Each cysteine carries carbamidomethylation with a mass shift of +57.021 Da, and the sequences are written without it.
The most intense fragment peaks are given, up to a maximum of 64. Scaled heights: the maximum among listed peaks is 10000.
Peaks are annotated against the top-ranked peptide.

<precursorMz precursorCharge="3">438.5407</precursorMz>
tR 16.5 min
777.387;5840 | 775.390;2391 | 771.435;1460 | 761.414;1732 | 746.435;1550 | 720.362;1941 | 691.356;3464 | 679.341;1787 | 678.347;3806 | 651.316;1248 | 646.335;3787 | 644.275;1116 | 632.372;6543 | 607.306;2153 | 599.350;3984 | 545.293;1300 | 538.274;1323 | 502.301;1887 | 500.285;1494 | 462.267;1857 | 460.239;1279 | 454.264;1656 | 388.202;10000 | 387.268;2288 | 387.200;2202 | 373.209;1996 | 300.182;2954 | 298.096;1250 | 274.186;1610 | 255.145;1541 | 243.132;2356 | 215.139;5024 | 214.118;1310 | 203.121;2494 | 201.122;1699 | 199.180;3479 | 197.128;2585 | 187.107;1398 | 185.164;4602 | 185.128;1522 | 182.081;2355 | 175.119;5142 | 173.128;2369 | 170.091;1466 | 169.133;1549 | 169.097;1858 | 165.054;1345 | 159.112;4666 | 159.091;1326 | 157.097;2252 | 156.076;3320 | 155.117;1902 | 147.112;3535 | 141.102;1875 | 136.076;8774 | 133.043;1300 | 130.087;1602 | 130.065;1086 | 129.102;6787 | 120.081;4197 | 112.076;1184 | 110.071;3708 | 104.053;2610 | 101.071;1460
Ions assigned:
175.119  y1
599.350  y5
110.071  imm(H)
300.182  y5 2+
104.053  imm(M)
387.268  y3
502.301  y4
771.435  y7
133.043  imm(C(cam))
Putative IDs:
1. NMCHTAPDVLR - 90%
Calculated monoisotopic mass: 1312.6016 Da | Mass error: -1.0 ppm | Explained intensity: 15% | Backbone bonds with an ion: 5 of 10 | Precursor neutral mass: 1312.600 Da | Order not fixed by the main ion series: N1-H4, T5-A6, V9-L10

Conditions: Origin (species): Arabidopsis thaliana. Anthers at flower stages 12-15 were collected; proteins were immunoprecipitated via the FLAG or GFP tag and analysed by LC-MS/MS on an LTQ instrument. Conditions of this sample: material: anthers; time: flower stage 12-15; genotype: QQS overexpression (35S:QQS-Flag); extract: anti-FLAG immunoprecipitation. Peptides were produced with trypsin as the protease. The measurements used LTQ as the mass spectrometer and HCD for fragmentation.